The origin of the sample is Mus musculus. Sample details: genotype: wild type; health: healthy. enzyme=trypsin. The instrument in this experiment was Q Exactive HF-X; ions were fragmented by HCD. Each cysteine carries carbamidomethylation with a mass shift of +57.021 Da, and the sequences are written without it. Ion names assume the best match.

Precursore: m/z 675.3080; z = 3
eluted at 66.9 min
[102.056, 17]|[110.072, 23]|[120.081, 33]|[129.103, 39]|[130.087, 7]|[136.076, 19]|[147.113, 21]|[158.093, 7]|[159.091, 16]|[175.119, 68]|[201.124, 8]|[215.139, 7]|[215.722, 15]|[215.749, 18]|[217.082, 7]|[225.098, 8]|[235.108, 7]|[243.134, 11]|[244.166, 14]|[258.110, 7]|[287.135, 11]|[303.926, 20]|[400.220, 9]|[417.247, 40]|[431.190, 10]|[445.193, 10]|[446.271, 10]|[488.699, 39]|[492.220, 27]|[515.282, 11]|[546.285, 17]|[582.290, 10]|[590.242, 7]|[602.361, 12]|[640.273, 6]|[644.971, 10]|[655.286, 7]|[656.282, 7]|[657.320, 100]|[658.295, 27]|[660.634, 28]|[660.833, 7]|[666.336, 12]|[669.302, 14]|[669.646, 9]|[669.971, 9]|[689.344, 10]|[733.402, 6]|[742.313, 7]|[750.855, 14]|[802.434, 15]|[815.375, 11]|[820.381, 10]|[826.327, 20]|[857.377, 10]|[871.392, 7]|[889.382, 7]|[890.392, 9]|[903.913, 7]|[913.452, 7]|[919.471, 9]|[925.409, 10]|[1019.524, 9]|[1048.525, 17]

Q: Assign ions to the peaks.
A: 102.06 -> immonium E; 158.09 -> y1-NH3; 159.09 -> immonium W; 175.12 -> y1; 431.19 -> b7++; 446.27 -> y4; 488.70 -> b8++; 582.29 -> y10++; 590.24 -> b5; 602.36 -> y6; 669.30 -> precursor-H2O+++; 733.40 -> y7; 919.47 -> y8; 925.41 -> b16++; 1048.53 -> y9

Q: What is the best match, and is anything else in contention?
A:
- TCRGDRDDEWMGVSLAR (very high)